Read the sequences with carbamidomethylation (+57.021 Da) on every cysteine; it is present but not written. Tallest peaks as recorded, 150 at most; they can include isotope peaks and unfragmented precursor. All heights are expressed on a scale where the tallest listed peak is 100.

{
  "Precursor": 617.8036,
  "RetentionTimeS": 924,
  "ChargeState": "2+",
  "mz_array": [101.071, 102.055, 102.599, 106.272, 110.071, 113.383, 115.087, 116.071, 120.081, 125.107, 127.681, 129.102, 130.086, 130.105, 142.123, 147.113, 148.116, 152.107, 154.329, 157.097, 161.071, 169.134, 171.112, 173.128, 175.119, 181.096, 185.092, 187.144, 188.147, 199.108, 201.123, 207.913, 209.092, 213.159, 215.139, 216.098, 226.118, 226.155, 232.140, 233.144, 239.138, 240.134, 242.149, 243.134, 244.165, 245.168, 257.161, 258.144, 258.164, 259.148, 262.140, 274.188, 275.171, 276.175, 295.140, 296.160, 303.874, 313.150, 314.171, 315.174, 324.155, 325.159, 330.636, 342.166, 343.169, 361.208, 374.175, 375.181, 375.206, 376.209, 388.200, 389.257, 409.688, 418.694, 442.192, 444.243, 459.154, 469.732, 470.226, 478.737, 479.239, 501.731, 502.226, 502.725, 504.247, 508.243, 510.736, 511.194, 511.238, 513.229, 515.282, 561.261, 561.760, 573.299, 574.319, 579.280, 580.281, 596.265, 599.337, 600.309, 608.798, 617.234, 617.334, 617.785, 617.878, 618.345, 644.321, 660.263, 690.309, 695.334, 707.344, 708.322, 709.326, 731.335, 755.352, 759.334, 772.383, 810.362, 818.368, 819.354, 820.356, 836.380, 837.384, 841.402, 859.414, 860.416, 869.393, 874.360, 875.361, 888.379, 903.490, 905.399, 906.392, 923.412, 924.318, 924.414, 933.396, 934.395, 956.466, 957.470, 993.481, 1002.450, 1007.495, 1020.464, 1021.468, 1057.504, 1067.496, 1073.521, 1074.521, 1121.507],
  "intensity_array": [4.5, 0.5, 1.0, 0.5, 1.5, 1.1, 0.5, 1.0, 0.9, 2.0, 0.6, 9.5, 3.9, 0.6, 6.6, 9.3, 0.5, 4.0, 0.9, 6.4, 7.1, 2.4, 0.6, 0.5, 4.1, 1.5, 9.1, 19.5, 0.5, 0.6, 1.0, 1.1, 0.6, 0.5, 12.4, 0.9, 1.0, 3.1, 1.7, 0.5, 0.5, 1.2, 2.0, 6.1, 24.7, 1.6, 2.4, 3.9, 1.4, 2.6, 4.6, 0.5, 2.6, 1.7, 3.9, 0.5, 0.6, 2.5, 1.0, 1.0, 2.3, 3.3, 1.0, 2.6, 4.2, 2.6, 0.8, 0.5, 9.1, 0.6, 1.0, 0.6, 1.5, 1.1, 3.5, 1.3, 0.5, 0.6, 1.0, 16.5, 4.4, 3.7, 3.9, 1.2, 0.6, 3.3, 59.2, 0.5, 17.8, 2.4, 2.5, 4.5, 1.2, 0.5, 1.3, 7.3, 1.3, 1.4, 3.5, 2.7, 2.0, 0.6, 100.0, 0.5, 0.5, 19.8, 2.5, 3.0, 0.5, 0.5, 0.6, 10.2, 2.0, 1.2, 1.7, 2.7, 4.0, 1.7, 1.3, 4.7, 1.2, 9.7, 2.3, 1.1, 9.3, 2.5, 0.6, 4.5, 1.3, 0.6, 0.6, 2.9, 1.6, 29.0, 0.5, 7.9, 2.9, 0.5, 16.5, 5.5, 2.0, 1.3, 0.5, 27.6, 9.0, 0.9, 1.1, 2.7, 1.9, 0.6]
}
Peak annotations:
- 147.113: y1 +K
- 262.140: y2 +D
- 361.208: y3 +V
- 508.243: y4 +M[+15.9949]
- 579.280: y5 +A
- 708.322: y6 +E
- 836.380: y7 +Q
- 418.694: y7^2+
- 923.412: y8 +S
- 1020.464: y9 +P
- 510.736: y9^2+
- 1121.507: y10 +T
- 561.261: y10^2+
- 215.139: b2 +LT
- 129.102: y1-18
- 130.086: y1-17
- 444.243: y4-64
- 515.282: y5-64
- 644.321: y6-64
- 690.309: y6-18
- 772.383: y7-64
- 818.368: y7-18
- 819.354: y7-17
- 409.688: y7-18^2+
- 859.414: y8-64
- 905.399: y8-18
- 956.466: y9-64
- 1002.450: y9-18
- 478.737: y9-64^2+
- 501.731: y9-18^2+
- 502.226: y9-17^2+
- 187.144: a2
- 608.798: prec-18^2+
- 157.097: PS-28 internal
- 171.112: TP-28 internal
- 181.096: TP-18 internal
- 185.092: PS internal
- 199.108: TP internal
- 216.098: SQ internal
- 295.140: PSQ-18 internal
- 313.150: PSQ internal
- 442.192: PSQE internal
- 513.229: PSQEA internal
- 660.263: PSQEAM[+15.9949] internal
- 101.071: immonium Q
- 102.055: immonium E
- 130.105: y1-18 iso1
- 148.116: y1 iso1
- 188.147: a2 iso1
- 479.239: y9-64^2+ iso1
- 502.725: y9-17^2+ iso1
- 511.238: y9^2+ iso1
- 561.760: y10^2+ iso1
- 580.281: y5 iso1
- 709.326: y6 iso1
- 820.356: y7-17 iso1
- 837.384: y7 iso1
- 860.416: y8-64 iso1
- 924.414: y8 iso1
- 957.470: y9-64 iso1
- 1021.468: y9 iso1
Hits:
* LTPSQEAM[+15.9949]VDK 0.99
Modifications: oxidation on M8; Precursor error: +1.2 ppm; Matched intensity: 57%; Bonds covered: 10 of 10; Protein match: Ryanodine receptor 2 (RYR2, Q92736); Protein positions: 988-998; Species: Homo sapiens; Measured neutral mass: 1233.593 Da

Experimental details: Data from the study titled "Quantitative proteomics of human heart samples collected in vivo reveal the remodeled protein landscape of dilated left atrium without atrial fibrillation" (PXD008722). The sample was taken from Homo sapiens. Sample conditions: material: right atrium biopsy; clinical group: mitral valve regurgitation; fraction: 9. The proteins underwent trypsin digestion. Spectra were recorded on Q Exactive using HCD fragmentation.